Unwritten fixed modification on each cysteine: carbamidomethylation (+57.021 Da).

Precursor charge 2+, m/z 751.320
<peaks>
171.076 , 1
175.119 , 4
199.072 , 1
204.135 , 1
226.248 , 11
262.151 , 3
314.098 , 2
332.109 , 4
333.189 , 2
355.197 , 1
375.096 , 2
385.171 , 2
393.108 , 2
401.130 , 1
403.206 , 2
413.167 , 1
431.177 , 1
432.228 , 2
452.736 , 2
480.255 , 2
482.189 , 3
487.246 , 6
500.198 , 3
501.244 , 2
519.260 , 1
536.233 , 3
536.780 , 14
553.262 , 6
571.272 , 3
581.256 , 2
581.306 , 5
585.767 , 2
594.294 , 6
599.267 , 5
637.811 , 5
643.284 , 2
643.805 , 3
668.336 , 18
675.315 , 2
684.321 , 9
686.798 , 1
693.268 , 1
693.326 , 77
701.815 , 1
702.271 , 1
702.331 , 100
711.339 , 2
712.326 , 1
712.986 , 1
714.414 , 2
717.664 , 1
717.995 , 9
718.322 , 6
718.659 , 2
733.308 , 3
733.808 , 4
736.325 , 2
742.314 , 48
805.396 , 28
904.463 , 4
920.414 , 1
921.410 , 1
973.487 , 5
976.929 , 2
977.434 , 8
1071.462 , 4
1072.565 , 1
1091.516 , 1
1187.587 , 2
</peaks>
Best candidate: ESDVS[+79.9663]VHSTFASR
Posterior probability: 99%
Modified residues: phosphorylation on S5 | Elemental formula: C59H93N18O26P | Theoretical neutral mass: 1500.6246 Da | Cleavages seen: 12 of 12 | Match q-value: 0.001 | Observed mass: 1500.625 Da | Cleavage: one end was not made by the enzyme
Fragment matches: 702.331 (parent-H3PO4++); 742.314 (parent-H2O++); 805.396 (y7); 668.336 (y6); 536.780 (y10-H3PO4++); 487.246 (y9-H3PO4++); 594.294 (y11-H3PO4++); 973.487 (y9-H3PO4); 599.267 (b6-H3PO4); 581.306 (y5); 637.811 (y12-H3PO4++); 904.463 (y8); 332.109 (b3); 1071.462 (y9); 175.119 (y1); 536.233 (y9++); 500.198 (b5-H3PO4); 262.151 (y2); 403.206 (y7++); 480.255 (y4); 585.767 (y10++); 333.189 (y3); 314.098 (b3-H2O); 643.284 (y11++); 736.325 (b7-H3PO4); 1187.587 (y11-H3PO4); 452.736 (y8++); 686.798 (y12++); 199.072 (b2-H2O); 413.167 (b4-H2O); 431.177 (b4)

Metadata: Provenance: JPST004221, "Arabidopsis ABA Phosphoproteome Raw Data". Source organism: Arabidopsis thaliana. Digestion of the proteins employed trypsin. Measured on Q Exactive (HCD).